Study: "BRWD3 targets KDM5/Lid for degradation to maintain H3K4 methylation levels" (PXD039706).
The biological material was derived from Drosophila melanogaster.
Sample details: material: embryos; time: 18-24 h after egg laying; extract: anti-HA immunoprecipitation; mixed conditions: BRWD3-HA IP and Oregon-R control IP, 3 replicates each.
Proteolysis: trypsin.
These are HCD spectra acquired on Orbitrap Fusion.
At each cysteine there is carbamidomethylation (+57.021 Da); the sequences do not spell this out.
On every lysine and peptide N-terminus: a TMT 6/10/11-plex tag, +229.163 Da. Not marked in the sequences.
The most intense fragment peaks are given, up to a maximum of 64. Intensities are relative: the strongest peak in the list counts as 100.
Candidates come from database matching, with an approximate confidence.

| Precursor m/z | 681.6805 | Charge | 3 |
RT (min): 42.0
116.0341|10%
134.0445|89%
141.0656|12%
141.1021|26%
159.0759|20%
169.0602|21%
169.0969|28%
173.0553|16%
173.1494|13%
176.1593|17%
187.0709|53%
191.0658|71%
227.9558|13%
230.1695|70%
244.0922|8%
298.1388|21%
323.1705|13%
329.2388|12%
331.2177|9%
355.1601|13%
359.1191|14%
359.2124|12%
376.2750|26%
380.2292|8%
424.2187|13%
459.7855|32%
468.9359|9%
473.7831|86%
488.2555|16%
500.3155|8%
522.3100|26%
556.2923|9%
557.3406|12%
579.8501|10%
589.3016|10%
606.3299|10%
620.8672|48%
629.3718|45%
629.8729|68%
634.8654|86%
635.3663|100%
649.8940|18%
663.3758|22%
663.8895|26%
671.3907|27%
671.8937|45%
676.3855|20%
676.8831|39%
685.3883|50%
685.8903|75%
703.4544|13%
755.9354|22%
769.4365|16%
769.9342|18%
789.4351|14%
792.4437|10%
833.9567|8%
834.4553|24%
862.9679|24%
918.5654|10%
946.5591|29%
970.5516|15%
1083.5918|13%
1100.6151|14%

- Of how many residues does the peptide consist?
  Peptide length = 15 residues.

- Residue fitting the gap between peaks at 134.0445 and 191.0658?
  The gap is 57.0213, which matches glycine (G), residue mass 57.0215.

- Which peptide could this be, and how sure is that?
  EETKPPQTPAEGEGD (99%)

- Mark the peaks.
  116.0341: y1-H2O+, 134.0445: y1+, 173.0553: y2-H2O+, 191.0658: y2+, 230.1695: tag ion, 244.0922: int GEG, 298.1388: int PAE, 323.1705: int PPQ, 331.2177: a1+, 355.1601: int PAEG, 359.1191: y4-H2O+, 359.2124: b1+, 424.2187: int PPQT, 473.7831: b4++, 488.2555: b2+, 522.3100: b5++, 589.3016: b3+, 634.8654: b7++, 635.3663: b7++ isotope, 676.3855: b8-H2O++, 685.3883: b8++, 685.8903: b8++ isotope, 769.4365: b10++, 769.9342: b10++ isotope, 833.9567: b11++, 918.5654: a4+, 946.5591: b4+

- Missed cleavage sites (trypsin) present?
  There are none.

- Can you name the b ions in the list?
  b1, b2, b3, b4, b5, b7, b8, b10 and b11.

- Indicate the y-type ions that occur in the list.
  y1 and y2.

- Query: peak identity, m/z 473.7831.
  The annotation at m/z 473.7831 is b4++, which stands for the first 4 residues (EETK), charge 2+.